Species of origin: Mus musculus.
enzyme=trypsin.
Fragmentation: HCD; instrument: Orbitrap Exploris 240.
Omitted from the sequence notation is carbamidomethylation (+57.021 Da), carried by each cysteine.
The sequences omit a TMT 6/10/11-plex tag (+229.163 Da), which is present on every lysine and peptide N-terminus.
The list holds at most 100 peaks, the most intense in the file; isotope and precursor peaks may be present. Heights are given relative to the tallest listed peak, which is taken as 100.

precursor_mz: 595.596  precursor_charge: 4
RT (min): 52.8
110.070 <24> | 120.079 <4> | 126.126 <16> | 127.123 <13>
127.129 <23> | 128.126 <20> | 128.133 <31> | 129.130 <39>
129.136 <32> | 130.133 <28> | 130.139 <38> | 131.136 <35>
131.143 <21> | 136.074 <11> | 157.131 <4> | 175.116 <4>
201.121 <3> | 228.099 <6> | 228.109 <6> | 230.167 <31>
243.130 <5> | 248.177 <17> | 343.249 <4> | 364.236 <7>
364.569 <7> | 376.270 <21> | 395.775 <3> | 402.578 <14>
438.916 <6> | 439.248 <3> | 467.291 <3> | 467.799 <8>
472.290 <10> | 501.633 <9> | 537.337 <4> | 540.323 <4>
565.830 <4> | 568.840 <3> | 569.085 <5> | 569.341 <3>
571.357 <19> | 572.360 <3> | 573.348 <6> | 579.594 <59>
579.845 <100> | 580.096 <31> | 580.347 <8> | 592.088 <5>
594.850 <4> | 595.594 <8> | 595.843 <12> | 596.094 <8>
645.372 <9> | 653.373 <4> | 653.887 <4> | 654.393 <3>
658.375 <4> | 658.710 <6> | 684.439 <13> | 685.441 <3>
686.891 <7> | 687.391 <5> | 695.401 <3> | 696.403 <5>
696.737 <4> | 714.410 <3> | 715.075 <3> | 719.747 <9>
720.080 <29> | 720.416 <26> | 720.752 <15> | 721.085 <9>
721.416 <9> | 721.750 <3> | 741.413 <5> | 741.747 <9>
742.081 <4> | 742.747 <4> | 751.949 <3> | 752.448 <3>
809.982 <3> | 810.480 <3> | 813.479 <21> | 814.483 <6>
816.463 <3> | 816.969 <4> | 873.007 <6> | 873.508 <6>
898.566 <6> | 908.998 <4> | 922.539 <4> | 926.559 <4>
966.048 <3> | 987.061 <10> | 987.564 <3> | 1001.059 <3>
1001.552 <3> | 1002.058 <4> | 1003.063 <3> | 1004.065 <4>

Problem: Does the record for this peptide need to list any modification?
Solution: Yes, the following: oxidation on M7.

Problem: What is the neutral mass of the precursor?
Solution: Subtract 1.00728 from the m/z and multiply the result by 4: 2378.355 Da.

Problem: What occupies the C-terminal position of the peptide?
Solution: K (lysine).

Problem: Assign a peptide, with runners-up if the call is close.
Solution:
1. IEVIEIM[Oxidation]TDRGSGKK (99%)

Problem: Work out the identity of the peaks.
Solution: 376.27 -> y1 | 395.78 -> y3^2 | 467.80 -> y5^2 | 364.24 -> y6^3 | 402.58 -> y7^3 | 653.89 -> y8^2 | 343.25 -> b1 | 472.29 -> b2 | 571.36 -> b3 | 684.44 -> b4 | 813.48 -> b5 | 926.56 -> b6 | 537.34 -> y6-NH3^2 | 645.37 -> y8-NH3^2 | 898.57 -> a6 | 579.59 -> precursor-CH4SO^4 | 595.59 -> precursor^4 | 230.17 -> cleaved tag | 126.13 -> reporter | 127.12 -> reporter | 127.13 -> reporter | 128.13 -> reporter | 128.13 -> reporter | 129.13 -> reporter | 129.14 -> reporter | 130.13 -> reporter | 130.14 -> reporter | 131.14 -> reporter | 131.14 -> reporter | 364.57 -> y6^3 M+1 | 572.36 -> b3 M+1 | 579.85 -> precursor-CH4SO^4 M+1 | 580.10 -> precursor-CH4SO^4 M+2 | 580.35 -> precursor-CH4SO^4 M+3 | 595.84 -> precursor^4 M+1 | 596.09 -> precursor^4 M+2 | 654.39 -> y8^2 M+1 | 685.44 -> b4 M+1 | 814.48 -> b5 M+1

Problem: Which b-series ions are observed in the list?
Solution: b1, b2, b3, b4, b5 and b6.

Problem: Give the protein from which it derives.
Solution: Heterogeneous nuclear ribonucleoprotein A1 (Hnrnpa1, P49312), residues 131 to 145; number of other genes with the same peptide: 1.

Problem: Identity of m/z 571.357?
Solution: For m/z 571.357, the assignment is b3: the first 3 residues (IEV), charge 1+.